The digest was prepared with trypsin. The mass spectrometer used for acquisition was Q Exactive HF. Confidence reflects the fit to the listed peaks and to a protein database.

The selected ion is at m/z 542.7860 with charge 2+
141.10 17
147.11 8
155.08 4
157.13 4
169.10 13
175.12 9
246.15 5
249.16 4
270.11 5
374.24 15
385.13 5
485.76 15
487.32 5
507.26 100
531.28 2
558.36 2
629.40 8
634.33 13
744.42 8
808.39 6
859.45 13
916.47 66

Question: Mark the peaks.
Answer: 507.26 -> y11 2+ | 916.47 -> y10 | 141.10 -> a2 | 374.24 -> y4 | 169.10 -> b2 | 859.45 -> y9 | 744.42 -> y8 | 629.40 -> y7 | 147.11 -> y1 | 270.11 -> internal PGN[Deamidated] | 385.13 -> internal PGN[Deamidated]D | 487.32 -> y5 | 155.08 -> internal PG | 558.36 -> y6

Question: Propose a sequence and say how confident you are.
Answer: {"APGN[Deamidated]DAAIGGLK": 0.99}

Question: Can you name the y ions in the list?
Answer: y1, y4, y5, y6, y7, y8, y9, y10 and y11.

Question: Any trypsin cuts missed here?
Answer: No missed sites.

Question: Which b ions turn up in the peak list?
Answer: b2.